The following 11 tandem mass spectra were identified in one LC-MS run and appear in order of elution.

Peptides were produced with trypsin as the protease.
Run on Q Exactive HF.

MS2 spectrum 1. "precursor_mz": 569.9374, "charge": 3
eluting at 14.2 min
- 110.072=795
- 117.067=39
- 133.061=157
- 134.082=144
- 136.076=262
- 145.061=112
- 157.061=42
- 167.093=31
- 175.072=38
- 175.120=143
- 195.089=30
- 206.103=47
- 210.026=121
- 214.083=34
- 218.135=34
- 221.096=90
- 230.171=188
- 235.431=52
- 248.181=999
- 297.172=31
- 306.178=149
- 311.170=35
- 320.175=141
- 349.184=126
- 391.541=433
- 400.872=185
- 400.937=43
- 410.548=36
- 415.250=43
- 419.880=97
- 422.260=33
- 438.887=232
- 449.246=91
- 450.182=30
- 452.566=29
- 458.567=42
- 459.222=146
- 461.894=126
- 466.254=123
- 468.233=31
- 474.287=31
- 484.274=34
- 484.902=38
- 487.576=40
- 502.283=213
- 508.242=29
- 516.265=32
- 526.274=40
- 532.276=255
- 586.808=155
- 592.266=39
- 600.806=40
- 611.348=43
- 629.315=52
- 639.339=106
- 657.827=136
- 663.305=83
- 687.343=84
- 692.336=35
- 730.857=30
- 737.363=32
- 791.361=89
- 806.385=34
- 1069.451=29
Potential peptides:
* [TMT6plex]-QGSHYDQAQDSSR - near certain
Bond coverage: 8 of 12
Precursor neutral mass: 1706.790 Da
Peak labels: 175.120 y1, 349.184 y3, 592.266 y5, 663.305 y6, 791.361 y7, 1069.451 y9, 415.250 b2, 502.283 b3, 639.339 b4, 320.175 b4++, 459.222 b6++, 484.274 b3-H2O, 311.170 b4-H2O++, 474.287 a3, 611.348 a4, 110.072 imm(H), 136.076 imm(Y), 230.171 tag ion

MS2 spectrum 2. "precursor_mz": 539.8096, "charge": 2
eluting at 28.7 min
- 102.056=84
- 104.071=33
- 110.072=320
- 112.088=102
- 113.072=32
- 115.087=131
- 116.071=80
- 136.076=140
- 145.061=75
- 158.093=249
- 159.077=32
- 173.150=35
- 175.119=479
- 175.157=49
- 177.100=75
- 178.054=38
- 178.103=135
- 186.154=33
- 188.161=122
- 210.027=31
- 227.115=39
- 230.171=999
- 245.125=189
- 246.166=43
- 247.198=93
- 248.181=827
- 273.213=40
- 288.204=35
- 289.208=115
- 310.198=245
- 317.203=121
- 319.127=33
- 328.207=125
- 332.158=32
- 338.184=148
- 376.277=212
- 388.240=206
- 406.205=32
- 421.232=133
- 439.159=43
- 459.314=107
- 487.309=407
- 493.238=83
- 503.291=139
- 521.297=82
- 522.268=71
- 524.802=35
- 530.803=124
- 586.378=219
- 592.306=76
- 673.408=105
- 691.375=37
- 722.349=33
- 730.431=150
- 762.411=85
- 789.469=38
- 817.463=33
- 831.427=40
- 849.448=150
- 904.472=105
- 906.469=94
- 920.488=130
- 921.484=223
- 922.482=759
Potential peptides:
* [TMT6plex]-SAVVSGSSR - near certain
Bond coverage: 8 of 8
Protein match: Keratin, type II cytoskeletal 2 oral (Krt76, Q3UV17)
Organism: Mus musculus
Precursor neutral mass: 1077.605 Da
Peak labels: 175.119 y1, 406.205 y4, 493.238 y5, 592.306 y6, 691.375 y7, 762.411 y8, 317.203 b1, 388.240 b2, 487.309 b3, 586.378 b4, 673.408 b5, 730.431 b6, 817.463 b7, 158.093 y1-NH3, 245.125 y2-NH3, 332.158 y3-NH3, 289.208 a1, 459.314 a3, 789.469 a7, 530.803 p-H2O++, 319.127 internal SGSS, 112.088 imm(R-NH3), 230.171 tag ion

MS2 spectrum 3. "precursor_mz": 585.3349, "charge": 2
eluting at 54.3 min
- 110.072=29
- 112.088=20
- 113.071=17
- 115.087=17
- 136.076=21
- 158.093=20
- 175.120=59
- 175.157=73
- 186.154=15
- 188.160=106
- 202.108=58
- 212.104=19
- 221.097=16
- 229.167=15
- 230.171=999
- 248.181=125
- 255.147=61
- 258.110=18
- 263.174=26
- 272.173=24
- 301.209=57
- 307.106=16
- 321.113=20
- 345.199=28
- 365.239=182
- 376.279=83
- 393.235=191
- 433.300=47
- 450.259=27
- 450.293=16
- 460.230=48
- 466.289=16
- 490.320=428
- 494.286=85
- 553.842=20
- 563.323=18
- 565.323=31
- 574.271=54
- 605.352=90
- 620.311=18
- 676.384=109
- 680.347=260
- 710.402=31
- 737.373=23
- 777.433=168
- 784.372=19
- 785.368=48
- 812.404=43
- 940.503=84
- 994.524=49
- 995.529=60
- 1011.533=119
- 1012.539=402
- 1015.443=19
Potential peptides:
* [TMT6plex]-YTADGGK[TMT6plex] - near certain
Bond coverage: 6 of 6
Precursor neutral mass: 1168.655 Da
Peak labels: 376.279 y1, 433.300 y2, 490.320 y3, 605.352 y4, 676.384 y5, 777.433 y6, 393.235 b1, 494.286 b2, 565.323 b3, 680.347 b4, 737.373 b5, 365.239 a1, 466.289 a2, 136.076 imm(Y), 230.171 tag ion

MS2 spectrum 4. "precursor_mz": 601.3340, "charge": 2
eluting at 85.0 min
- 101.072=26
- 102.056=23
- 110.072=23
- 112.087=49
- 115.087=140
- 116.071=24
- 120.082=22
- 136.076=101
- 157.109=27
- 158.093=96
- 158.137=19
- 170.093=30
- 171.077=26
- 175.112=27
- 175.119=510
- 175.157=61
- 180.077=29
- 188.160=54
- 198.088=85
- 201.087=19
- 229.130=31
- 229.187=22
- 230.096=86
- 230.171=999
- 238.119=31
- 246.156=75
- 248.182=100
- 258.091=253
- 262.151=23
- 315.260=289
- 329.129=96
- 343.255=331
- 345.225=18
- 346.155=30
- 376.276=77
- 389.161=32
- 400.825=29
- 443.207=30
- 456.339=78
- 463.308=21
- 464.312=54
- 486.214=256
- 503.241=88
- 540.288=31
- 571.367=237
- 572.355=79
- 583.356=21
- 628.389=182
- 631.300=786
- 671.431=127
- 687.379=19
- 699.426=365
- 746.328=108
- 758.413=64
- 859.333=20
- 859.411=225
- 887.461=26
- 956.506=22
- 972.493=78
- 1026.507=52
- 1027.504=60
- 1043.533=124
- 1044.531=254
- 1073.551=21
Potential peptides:
* [TMT6plex]-IIDGAPC[Carbamidomethyl]AR - near certain
Bond coverage: 7 of 8
Precursor neutral mass: 1200.653 Da
Peak labels: 175.119 y1, 246.156 y2, 503.241 y4, 631.300 y6, 746.328 y7, 859.411 y8, 343.255 b1, 456.339 b2, 571.367 b3, 628.389 b4, 699.426 b5, 956.506 b7, 157.109 y1-H2O, 158.093 y1-NH3, 229.130 y2-NH3, 389.161 y3-NH3, 486.214 y4-NH3, 315.260 a1, 671.431 a5, 230.096 internal PC[Carbamidomethyl]-CO, 258.091 internal PC[Carbamidomethyl], 329.129 internal APC[Carbamidomethyl], 112.087 imm(R-NH3), 230.171 tag ion

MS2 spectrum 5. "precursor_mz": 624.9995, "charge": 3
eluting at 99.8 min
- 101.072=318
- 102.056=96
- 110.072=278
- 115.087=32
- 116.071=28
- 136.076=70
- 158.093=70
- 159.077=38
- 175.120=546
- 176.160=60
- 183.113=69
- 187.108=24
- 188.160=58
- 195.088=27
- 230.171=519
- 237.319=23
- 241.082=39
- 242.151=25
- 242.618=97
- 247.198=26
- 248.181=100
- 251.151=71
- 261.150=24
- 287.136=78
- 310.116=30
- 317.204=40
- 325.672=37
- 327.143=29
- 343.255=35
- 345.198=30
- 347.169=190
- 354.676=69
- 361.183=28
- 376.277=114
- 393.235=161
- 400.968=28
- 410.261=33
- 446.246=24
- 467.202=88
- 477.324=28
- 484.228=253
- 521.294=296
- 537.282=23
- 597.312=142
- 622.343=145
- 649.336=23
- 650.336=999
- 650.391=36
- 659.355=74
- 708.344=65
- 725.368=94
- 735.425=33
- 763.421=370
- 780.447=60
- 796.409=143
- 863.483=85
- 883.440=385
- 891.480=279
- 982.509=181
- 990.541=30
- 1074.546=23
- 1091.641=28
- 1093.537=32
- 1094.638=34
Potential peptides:
* [TMT6plex]-YQELQVSAQLHGDR - near certain
Bond coverage: 12 of 13
Precursor neutral mass: 1871.977 Da
Peak labels: 175.120 y1, 347.169 y3, 484.228 y4, 242.618 y4++, 597.312 y5, 725.368 y6, 796.409 y7, 883.440 y8, 982.509 y9, 393.235 b1, 521.294 b2, 650.336 b3, 763.421 b4, 891.480 b5, 990.541 b6, 158.093 y1-NH3, 467.202 y4-NH3, 708.344 y6-NH3, 354.676 y6-NH3++, 1093.537 y10-NH3, 622.343 a3, 735.425 a4, 863.483 a5, 159.077 internal SA, 187.108 internal VS, 195.088 internal HG, 242.151 internal LQ, 251.151 internal LH, 287.136 internal SAQ, 310.116 internal HGD, 101.072 imm(Q), 102.056 imm(E), 110.072 imm(H), 136.076 imm(Y), 230.171 tag ion

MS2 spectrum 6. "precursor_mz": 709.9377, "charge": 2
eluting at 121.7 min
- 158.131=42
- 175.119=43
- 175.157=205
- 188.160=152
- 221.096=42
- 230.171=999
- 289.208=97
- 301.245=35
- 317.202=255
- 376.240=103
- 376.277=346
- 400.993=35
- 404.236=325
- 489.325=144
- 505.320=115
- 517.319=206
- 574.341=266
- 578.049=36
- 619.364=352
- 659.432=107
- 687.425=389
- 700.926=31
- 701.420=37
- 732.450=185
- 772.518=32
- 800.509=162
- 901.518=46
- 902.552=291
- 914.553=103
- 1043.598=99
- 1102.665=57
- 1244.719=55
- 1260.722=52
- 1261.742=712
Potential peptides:
* [TMT6plex]-SSIGLINEK[TMT6plex] - near certain
Bond coverage: 8 of 8
Precursor neutral mass: 1417.861 Da
Peak labels: 376.277 y1, 505.320 y2, 619.364 y3, 732.450 y4, 902.552 y6, 1102.665 y8, 317.202 b1, 404.236 b2, 517.319 b3, 574.341 b4, 687.425 b5, 800.509 b6, 914.553 b7, 1043.598 b8, 289.208 a1, 376.240 a2, 489.325 a3, 659.432 a5, 772.518 a6, 700.926 p-H2O++, 701.420 p-NH3++, 230.171 tag ion

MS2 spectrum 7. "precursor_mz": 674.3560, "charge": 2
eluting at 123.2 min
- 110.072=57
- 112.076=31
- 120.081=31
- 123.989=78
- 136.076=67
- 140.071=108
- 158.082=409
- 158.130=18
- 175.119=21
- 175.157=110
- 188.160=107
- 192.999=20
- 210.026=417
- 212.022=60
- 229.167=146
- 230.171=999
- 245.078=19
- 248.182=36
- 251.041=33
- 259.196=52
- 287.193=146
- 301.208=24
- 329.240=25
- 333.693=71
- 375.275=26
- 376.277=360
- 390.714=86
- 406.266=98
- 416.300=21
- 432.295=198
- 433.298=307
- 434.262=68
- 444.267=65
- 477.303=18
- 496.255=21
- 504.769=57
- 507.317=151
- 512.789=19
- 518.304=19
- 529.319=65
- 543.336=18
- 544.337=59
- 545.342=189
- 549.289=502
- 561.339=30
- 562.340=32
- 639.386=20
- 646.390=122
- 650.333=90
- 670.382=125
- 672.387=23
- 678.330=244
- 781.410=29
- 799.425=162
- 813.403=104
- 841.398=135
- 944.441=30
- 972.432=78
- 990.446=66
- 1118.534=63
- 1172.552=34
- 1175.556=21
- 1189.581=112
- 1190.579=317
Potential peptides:
* [TMT6plex]-GFDEYMK[TMT6plex] - near certain
Bond coverage: 6 of 6
Precursor neutral mass: 1346.697 Da
Peak labels: 376.277 y1, 507.317 y2, 670.382 y3, 799.425 y4, 287.193 b1, 434.262 b2, 549.289 b3, 678.330 b4, 841.398 b5, 972.432 b6, 781.410 y4-H2O, 259.196 a1, 406.266 a2, 650.333 a4, 813.403 a5, 944.441 a6, 120.081 imm(F), 136.076 imm(Y), 230.171 tag ion

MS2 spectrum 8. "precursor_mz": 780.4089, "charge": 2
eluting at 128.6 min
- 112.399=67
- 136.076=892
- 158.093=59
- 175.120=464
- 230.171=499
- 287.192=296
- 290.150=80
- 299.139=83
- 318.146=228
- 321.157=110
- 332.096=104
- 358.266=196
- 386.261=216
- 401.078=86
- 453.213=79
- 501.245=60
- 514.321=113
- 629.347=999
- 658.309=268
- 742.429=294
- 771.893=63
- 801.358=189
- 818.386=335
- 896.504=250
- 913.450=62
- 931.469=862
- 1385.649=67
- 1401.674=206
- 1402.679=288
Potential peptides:
* [TMT6plex]-GVQDLPGYYYR - near certain
Bond coverage: 8 of 10
Precursor neutral mass: 1558.803 Da
Peak labels: 175.120 y1, 501.245 y3, 818.386 y6, 931.469 y7, 287.192 b1, 386.261 b2, 514.321 b3, 629.347 b4, 742.429 b5, 896.504 b7, 158.093 y1-NH3, 321.157 y2-NH3, 801.358 y6-NH3, 358.266 a2, 771.893 p-NH3++, 318.146 internal PGY, 136.076 imm(Y), 230.171 tag ion

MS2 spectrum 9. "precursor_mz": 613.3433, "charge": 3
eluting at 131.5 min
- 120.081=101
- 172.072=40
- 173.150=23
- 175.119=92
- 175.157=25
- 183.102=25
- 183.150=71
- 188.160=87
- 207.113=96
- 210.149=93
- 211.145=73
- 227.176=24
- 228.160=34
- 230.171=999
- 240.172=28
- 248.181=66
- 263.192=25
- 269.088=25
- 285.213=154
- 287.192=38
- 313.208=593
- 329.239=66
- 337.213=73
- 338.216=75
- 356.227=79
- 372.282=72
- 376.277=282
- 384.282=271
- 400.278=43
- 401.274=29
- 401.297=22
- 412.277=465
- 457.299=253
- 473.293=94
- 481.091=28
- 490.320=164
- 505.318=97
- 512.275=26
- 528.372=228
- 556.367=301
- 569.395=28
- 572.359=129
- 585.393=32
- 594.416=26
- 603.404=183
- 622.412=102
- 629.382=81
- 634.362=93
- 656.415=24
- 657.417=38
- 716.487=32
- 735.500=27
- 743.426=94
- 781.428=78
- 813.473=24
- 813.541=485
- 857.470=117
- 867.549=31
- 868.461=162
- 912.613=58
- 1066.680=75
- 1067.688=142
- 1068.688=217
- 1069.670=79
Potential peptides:
* [TMT6plex]-VSGVGNNISFEEK[TMT6plex] - near certain
Bond coverage: 11 of 12
Precursor neutral mass: 1837.008 Da
Peak labels: 376.277 y1, 505.318 y2, 634.362 y3, 781.428 y4, 868.461 y5, 329.239 b1, 473.293 b3, 572.359 b4, 629.382 b5, 743.426 b6, 857.470 b7, 120.081 imm(F), 230.171 tag ion

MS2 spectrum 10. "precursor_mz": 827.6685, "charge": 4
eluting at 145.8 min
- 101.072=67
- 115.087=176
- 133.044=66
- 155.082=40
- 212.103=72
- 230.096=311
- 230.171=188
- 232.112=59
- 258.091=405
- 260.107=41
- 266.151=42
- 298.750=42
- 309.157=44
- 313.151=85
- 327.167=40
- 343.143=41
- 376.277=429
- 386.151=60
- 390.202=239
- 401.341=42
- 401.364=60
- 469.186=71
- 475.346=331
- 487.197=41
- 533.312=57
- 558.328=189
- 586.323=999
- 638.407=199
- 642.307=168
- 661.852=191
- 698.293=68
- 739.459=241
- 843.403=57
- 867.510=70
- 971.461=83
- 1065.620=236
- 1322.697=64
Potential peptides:
* [TMT6plex]-C[Carbamidomethyl]PVPC[Carbamidomethyl]QTQTVC[Carbamidomethyl]VTGPAPC[Carbamidomethyl]PTQTYVK[TMT6plex] - very likely
Bond coverage: 11 of 24
Precursor neutral mass: 3306.645 Da
Peak labels: 376.277 y1, 475.346 y2, 638.407 y3, 739.459 y4, 867.510 y5, 1065.620 y7, 533.312 y7++, 1322.697 y9, 661.852 y9++, 390.202 b1, 586.323 b3, 843.403 b5, 971.461 b6, 558.328 a3, 155.082 internal GP, 230.096 internal PC[Carbamidomethyl]-CO, 232.112 internal VC[Carbamidomethyl]-CO, 258.091 internal PC[Carbamidomethyl], 260.107 internal VC[Carbamidomethyl], 266.151 internal PAP, 309.157 internal PTQ-H2O, 327.167 internal PTQ, 386.151 internal PC[Carbamidomethyl]Q, 487.197 internal PC[Carbamidomethyl]QT, 101.072 imm(Q), 133.044 imm(C(cam)), 230.171 tag ion

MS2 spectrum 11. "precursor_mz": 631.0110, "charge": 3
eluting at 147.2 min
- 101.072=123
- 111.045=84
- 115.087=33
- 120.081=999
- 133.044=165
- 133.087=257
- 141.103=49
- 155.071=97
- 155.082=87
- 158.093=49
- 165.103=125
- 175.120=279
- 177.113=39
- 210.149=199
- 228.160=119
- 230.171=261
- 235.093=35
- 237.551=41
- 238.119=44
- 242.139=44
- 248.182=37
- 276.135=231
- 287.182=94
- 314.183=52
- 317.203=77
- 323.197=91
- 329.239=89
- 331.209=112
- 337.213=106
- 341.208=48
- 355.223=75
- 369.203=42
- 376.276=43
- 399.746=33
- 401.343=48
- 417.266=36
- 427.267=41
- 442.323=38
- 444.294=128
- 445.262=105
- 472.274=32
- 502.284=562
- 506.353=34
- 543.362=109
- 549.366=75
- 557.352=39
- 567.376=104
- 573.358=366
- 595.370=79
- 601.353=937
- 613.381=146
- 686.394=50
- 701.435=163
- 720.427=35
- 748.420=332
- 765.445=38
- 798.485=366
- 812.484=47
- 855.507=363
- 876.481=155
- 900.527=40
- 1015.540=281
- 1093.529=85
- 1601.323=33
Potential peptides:
* [TMT6plex]-SQGVFQC[Carbamidomethyl]GPASVIGVR - near certain
Bond coverage: 13 of 15
Precursor neutral mass: 1890.011 Da
Peak labels: 175.120 y1, 331.209 y3, 444.294 y4, 543.362 y5, 701.435 y7, 798.485 y8, 399.746 y8++, 855.507 y9, 1015.540 y10, 317.203 b1, 445.262 b2, 502.284 b3, 601.353 b4, 748.420 b5, 876.481 b6, 1093.529 b8, 158.093 y1-NH3, 314.183 y3-NH3, 427.267 y4-NH3, 417.266 a2, 573.358 a4, 720.427 a5, 155.082 internal GP, 276.135 internal FQ, 101.072 imm(Q), 120.081 imm(F), 133.044 imm(C(cam)), 230.171 tag ion